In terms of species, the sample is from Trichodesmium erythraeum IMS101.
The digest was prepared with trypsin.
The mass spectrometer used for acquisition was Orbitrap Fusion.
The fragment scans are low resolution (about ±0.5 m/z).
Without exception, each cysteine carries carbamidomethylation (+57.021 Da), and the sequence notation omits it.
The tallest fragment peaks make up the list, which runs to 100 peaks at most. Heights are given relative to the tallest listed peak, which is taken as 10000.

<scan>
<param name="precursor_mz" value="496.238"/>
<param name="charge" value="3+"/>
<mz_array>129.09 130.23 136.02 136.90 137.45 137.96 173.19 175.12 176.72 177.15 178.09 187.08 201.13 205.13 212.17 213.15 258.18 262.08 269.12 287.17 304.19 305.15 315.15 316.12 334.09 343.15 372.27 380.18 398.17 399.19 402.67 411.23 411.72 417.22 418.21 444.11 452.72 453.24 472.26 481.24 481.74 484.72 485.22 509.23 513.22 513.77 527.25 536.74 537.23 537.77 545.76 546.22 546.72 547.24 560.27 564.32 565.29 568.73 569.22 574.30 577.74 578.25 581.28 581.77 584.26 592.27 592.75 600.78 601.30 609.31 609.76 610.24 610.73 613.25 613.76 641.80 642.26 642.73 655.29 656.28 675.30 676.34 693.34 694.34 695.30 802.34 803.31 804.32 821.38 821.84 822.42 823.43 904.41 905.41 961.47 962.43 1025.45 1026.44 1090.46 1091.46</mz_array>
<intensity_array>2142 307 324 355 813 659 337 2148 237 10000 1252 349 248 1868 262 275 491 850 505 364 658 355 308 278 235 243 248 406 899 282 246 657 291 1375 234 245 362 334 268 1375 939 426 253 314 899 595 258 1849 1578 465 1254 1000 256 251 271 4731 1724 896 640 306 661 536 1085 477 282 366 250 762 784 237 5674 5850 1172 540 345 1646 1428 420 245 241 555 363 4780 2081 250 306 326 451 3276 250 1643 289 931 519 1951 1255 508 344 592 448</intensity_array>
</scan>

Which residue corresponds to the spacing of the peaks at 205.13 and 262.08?
A gap of 56.95 fits glycine (G), residue mass 57.02.

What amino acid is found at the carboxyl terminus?
It is arginine (R).

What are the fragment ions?
175.12 y1 +R, 304.19 y2 +E, 417.22 y3 +I, 564.32 y4 +F, 693.34 y5 +E, 821.38 y6 +K, 411.23 y6^2, 484.72 y7^2 +M[Oxidation], 1025.45 y8 +G, 513.22 y8^2, 577.74 y9^2 +E, 613.25 y10^2 +A, 641.80 y11^2 +G, 205.13 b2 +GF, 262.08 b3 +G, 398.17 b8^2, 592.27 b11^2 +EFI, 287.17 y2-17, 546.22 y4-18, 675.30 y5-18, 568.73 y9-18^2, 187.08 b2-18, 315.15 b4-18, 177.15 a2, 418.21 y3 M+1, 565.29 y4 M+1, 694.34 y5 M+1, 1026.44 y8 M+1

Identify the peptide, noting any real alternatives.
GFGAEGM[Oxidation]KEFIER
Est. probability: 99%
Other possibilities: nothing close

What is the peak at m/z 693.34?
The ion at m/z 693.34 is y5, corresponding to the last 5 residues (EFIER), charge 1+.

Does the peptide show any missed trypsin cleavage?
1, on the C-terminal side of K8.

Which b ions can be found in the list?
b2, b3, b8 and b11.

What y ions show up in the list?
y1, y2, y3, y4, y5, y6, y7, y8, y9, y10 and y11.